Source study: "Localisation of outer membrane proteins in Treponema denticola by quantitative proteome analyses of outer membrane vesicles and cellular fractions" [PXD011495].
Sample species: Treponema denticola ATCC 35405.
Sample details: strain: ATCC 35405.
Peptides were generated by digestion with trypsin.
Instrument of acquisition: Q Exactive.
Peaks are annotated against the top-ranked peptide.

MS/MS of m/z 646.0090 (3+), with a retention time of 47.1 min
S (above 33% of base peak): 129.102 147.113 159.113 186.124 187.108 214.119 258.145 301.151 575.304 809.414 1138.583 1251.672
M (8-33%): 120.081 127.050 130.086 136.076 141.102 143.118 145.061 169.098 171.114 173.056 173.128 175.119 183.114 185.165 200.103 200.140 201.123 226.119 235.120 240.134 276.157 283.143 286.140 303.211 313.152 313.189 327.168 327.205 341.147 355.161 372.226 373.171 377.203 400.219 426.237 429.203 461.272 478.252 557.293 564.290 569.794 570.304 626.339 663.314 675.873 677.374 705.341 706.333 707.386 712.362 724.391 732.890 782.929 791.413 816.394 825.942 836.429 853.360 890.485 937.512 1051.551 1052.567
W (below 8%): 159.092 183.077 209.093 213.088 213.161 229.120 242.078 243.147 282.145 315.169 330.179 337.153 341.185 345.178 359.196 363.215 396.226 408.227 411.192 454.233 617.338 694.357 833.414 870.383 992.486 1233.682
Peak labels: 129.102: y1-H2O, 130.086: y1-NH3, 145.061: a2, 147.113: y1, 173.056: b2, 258.145: a3, 276.157: y2, 283.143: int. SVN-H2O, 286.140: b3, 301.151: int. SVN, 313.189: int. VNV, 315.169: int. LSN, 327.205: int. NVL, 330.179: int. SNK, 345.178: a4, 355.161: b4-H2O, 359.196: y3-H2O, 363.215: int. KPH, 373.171: b4, 377.203: y3, 400.219: int. SVNV, 454.233: b5-H2O, 478.252: y4, 557.293: y5-H2O, 569.794: y10²⁺, 575.304: y5, 617.338: y11-H2O²⁺, 626.339: y11²⁺, 663.314: int. PHPTTE, 675.873: y12²⁺, 694.357: y6-H2O, 712.362: y6, 732.890: y13²⁺, 791.413: y7-H2O, 809.414: y7, 825.942: y15²⁺, 937.512: y8, 1051.551: y9, 1138.583: y10, 1251.672: y11
Best match: N(deam)GISVNVLSNKPHPTTEK
Confidence: confident
Formula: C83H138N24O29
Calculated mass: 1935.0062 Da
Error: -0.5 ppm
Bond coverage: 16 of 17
Protein: phosphoglycolate phosphatase (TDE_2716, Q73J60)
Protein positions: 103-120
Species: Treponema denticola
Observed mass: 1935.005 Da